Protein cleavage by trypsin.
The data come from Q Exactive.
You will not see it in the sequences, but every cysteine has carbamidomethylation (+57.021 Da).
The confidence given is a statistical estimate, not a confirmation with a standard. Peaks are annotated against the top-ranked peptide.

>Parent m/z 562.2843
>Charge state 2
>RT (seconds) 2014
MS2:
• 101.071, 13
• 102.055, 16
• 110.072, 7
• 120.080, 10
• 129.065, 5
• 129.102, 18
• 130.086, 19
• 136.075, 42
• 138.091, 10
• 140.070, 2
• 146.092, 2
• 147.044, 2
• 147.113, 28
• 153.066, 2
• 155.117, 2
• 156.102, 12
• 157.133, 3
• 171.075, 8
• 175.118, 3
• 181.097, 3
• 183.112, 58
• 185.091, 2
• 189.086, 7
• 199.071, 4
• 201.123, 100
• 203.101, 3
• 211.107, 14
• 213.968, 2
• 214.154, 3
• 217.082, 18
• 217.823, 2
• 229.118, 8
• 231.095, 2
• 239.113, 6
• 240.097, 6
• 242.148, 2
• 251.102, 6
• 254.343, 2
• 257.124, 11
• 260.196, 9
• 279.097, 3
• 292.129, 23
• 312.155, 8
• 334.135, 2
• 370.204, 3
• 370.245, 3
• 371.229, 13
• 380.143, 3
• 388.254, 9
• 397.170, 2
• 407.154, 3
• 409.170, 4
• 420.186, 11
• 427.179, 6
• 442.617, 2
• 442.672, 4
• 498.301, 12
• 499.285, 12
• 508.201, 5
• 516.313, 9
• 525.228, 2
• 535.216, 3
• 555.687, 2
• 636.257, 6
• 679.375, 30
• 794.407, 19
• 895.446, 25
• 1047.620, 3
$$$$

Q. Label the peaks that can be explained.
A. 147.113 = y1 +K | 260.196 = y2 +I | 388.254 = y3 +Q | 516.313 = y4 +Q | 679.375 = y5 +Y | 794.407 = y6 +D | 895.446 = y7 +T | 229.118 = b2 +EV | 129.102 = y1-H2O | 130.086 = y1-NH3 | 370.245 = y3-H2O | 371.229 = y3-NH3 | 498.301 = y4-H2O | 499.285 = y4-NH3 | 211.107 = b2-H2O | 312.155 = b3-H2O | 427.179 = b4-H2O | 102.055 = a1 | 201.123 = a2 | 189.086 = int(TD-CO) | 199.071 = int(TD-H2O) | 214.154 = int(QI-CO) | 217.082 = int(TD) | 242.148 = int(QI) | 251.102 = int(DY-CO) | 257.124 = int(QQ) | 279.097 = int(DY) | 292.129 = int(YQ) | 380.143 = int(TDY) | 407.154 = int(DYQ) | 420.186 = int(YQQ) | 508.201 = int(TDYQ) | 535.216 = int(DYQQ) | 101.071 = immonium Q | 136.075 = immonium Y

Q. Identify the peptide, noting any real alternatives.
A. EVTDYQQIK (confidence 0.99)

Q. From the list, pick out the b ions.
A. b2.

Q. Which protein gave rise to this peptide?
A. Uncharacterized protein (HMPREF9195_02086, A0AA87NR77, Treponema medium), residues 7 to 15.